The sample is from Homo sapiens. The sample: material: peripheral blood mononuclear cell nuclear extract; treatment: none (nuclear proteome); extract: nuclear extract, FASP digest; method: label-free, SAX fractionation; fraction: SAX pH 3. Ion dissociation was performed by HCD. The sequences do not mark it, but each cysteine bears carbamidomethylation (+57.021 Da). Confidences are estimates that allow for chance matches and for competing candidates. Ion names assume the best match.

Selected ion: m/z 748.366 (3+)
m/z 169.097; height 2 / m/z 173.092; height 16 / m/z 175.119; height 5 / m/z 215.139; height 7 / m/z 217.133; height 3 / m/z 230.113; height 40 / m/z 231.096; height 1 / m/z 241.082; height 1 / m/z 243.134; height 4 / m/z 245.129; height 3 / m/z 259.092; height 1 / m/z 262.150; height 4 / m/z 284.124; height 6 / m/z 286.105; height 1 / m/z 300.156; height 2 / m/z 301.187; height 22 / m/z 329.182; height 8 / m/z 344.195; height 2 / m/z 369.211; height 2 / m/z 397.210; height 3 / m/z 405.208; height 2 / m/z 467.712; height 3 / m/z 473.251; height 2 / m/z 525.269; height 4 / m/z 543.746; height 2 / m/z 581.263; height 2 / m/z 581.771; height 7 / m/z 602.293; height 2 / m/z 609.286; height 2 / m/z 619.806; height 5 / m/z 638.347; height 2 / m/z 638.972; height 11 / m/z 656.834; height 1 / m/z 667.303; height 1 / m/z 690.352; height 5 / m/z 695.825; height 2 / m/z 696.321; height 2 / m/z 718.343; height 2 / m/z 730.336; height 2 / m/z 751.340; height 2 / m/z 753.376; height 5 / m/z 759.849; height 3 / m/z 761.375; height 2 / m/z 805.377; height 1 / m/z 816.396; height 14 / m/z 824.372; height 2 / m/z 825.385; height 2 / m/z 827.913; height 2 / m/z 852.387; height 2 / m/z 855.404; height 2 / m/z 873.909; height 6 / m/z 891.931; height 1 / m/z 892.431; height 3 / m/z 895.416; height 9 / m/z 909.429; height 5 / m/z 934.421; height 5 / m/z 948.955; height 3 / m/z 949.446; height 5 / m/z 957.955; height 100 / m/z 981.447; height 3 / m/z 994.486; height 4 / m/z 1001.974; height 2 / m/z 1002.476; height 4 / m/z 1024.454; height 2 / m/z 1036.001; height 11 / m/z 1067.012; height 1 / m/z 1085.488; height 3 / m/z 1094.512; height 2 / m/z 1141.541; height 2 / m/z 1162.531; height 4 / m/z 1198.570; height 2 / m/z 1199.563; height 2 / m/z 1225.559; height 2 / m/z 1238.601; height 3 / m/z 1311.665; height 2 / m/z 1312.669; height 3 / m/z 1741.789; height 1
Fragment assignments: 169.097 is int PA, 173.092 is b2, 175.119 is y1, 230.113 is b3, 231.096 is int ET, 284.124 is int PAD, 300.156 is int ADI, 301.187 is a4, 329.182 is b4, 397.210 is int PADI, 405.208 is y3, 467.712 is y7^2, 525.269 is int PADIQ, 581.771 is y9^2, 638.347 is int PADIQI, 690.352 is y5, 695.825 is y11^2, 696.321 is y11^2 13C, 751.340 is y12-NH3^2, 759.849 is y12^2, 805.377 is y6, 816.396 is y13^2, 873.909 is y14^2, 909.429 is y15^2, 934.421 is y7, 948.955 is y16-H2O^2, 949.446 is y16-NH3^2, 957.955 is y16^2, 1036.001 is y18^2, 1162.531 is y9
Candidate: TAGVPADIQIDIDEDRETER
Conf.: 0.99
PTMs: none; Elemental formula: C92H151N27O38; Monoisotopic mass: 2242.0713 Da; Bonds covered: 14 of 19